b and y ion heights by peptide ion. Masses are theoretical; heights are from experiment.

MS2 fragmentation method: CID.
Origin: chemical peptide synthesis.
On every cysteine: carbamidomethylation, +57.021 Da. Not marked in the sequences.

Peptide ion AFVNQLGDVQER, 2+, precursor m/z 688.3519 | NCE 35
219.113 52 b2
304.162 52 y2
318.181 53 b3
352.172 1 y6(2+)
408.714 1 y7(2+)
432.220 262 y3
432.224 262 b4
472.743 17 y8(2+)
529.765 92 y9(2+)
531.289 163 y4
560.283 149 b5
579.299 253 y10(2+)
646.315 168 y5
652.833 28 y11(2+)
673.367 311 b6
703.337 999 y6
730.388 39 b7
816.421 497 y7
845.415 75 b8
944.480 265 y8
944.484 265 b9
1058.522 274 y9
1072.542 57 b10
1157.591 54 y10
1201.585 38 b11

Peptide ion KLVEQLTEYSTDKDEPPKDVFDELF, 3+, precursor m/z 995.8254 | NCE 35
279.170 3 y2
341.255 12 b3
356.224 10 b6(2+)
408.213 16 y3
470.297 38 b4
471.269 19 b8(2+)
523.240 15 y4
552.800 19 b9(2+)
555.279 24 y9(2+)
596.316 51 b10(2+)
598.356 19 b5
603.806 25 y10(2+)
668.327 9 y11(2+)
670.308 19 y5
704.354 31 b12(2+)
711.440 65 b6
768.401 34 b13(2+)
769.377 53 y6
789.888 41 y13(2+)
812.488 140 b7
825.915 429 b14(2+)
847.401 104 y14(2+)
884.404 36 y7
890.436 581 b15(2+)
938.962 149 b16(2+)
941.441 999 y16(2+)
1012.499 49 y8
1022.973 37 y17(2+)
1051.536 121 b18(2+)
1104.594 154 b9
1109.050 143 b19(2+)
1109.551 172 y9
1138.018 86 y19(2+)
1158.584 209 b20(2+)
1191.626 72 b10
1194.560 49 y20(2+)
1206.604 325 y10
1232.118 177 b21(2+)
1258.589 75 y21(2+)
1289.632 227 b22(2+)
1292.673 49 b11
1323.111 57 y22(2+)
1335.647 91 y11
1354.153 281 b23(2+)
1372.645 216 y23(2+)
1407.700 112 b12
1410.695 126 b24(2+)
1429.187 328 y24(2+)
1450.674 24 y12
1535.795 10 b13
1578.769 11 y13
1650.822 20 b14
1693.796 3 y14
1779.865 45 b15
1794.843 5 y15
1881.875 6 y16

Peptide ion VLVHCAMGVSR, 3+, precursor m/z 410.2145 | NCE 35
175.119 11 y1
181.113 6 y3(2+)
209.624 20 y4(2+)
213.160 102 b2
225.147 6 b4(2+)
262.151 101 y2
275.144 57 y5(2+)
305.163 10 b5(2+)
312.228 7 b3
340.681 134 b6(2+)
361.219 64 y3
390.678 44 y7(2+)
418.241 468 y4
434.712 43 b8(2+)
449.287 18 b4
459.208 59 y8(2+)
484.246 31 b9(2+)
508.742 999 y9(2+)
527.762 10 b10(2+)
549.281 169 y5
565.284 216 y10(2+)
609.318 7 b5
620.318 14 y6
680.355 77 b6
780.349 28 y7
811.395 24 b7
868.417 16 b8
917.408 1 y8

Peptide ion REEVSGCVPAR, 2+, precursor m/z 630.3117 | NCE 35
175.119 1 y1
246.156 8 y2
286.151 159 b2
301.151 11 b5(2+)
301.658 11 y5(2+)
329.661 11 b6(2+)
330.168 4 y6(2+)
343.209 224 y3
373.684 5 y7(2+)
409.677 11 b7(2+)
415.194 393 b3
442.277 96 y4
459.211 8 b8(2+)
507.737 36 b9(2+)
514.262 98 b4
543.256 10 b10(2+)
552.261 2 y10(2+)
601.294 107 b5
602.308 94 y5
658.315 48 b6
659.329 187 y6
746.361 373 y7
818.346 288 b7
845.430 812 y8
917.415 999 b8
974.472 455 y9
1014.467 20 b9
1085.504 528 b10
1103.515 523 y10